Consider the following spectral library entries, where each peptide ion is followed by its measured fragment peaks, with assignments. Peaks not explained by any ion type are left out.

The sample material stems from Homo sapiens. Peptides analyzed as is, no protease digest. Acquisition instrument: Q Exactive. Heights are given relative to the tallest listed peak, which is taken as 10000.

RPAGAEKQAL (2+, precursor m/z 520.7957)
132.102:933 "y1+"
203.139:802 "y2+"
313.187:1593 "y3-H2O+"
446.241:1296 "b9-H2O++"
453.258:1033 "b5+"
511.787:3373 "precursor-H2O++"
554.304:879 "a6+"
582.299:5059 "b6+"
710.394:10000 "b7+"
820.449:7610 "b8-H2O+"
838.457:7240 "b8+"
881.489:1636 "a9+"
909.489:7441 "b9+"
Estimated probability: 99%

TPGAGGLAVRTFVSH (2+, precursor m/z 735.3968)
120.080:149 "immonium F"
156.077:907 "y1+"
171.113:173 "a2+"
199.108:188 "b2+"
225.098:164 "y2-H2O+"
226.119:129 "internal PGA"
243.109:662 "y2+"
256.129:229 "b3+"
299.171:141 "a4+"
327.166:197 "b4+"
746.392:133 "y6+"
845.460:145 "y7+"
916.501:595 "y8+"
1029.579:238 "y9+"
1086.604:417 "y10+"
1128.611:121 "b12+"
1143.626:806 "y11+"
1199.695:159 "a13+"
1214.661:328 "y12+"
1227.681:751 "b13+"
1271.679:1456 "y13+"
1314.718:912 "b14+"
1368.738:1820 "y14+"
1469.785:10000 "precursor+"
Estimated probability: 99%

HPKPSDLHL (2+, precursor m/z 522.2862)
226.155:2528 "internal PK"
235.119:4989 "b2+"
251.150:1882 "y2-H2O+"
269.161:3780 "y2+"
345.204:2110 "b3-H2O+"
382.245:2712 "y3+"
550.261:2007 "internal PSDLH"
638.353:1304 "internal PKPSDL"
644.313:2580 "b6-H2O+"
662.323:1725 "b6+"
663.341:1064 "y6-H2O+"
681.356:9953 "y6+"
747.417:2043 "a7+"
757.401:1808 "b7-H2O+"
775.410:6663 "b7+"
809.452:4035 "y7+"
884.473:6605 "a8+"
894.458:3946 "b8-H2O+"
906.505:10000 "y8+"
912.470:7818 "b8+"
Estimated probability: 99%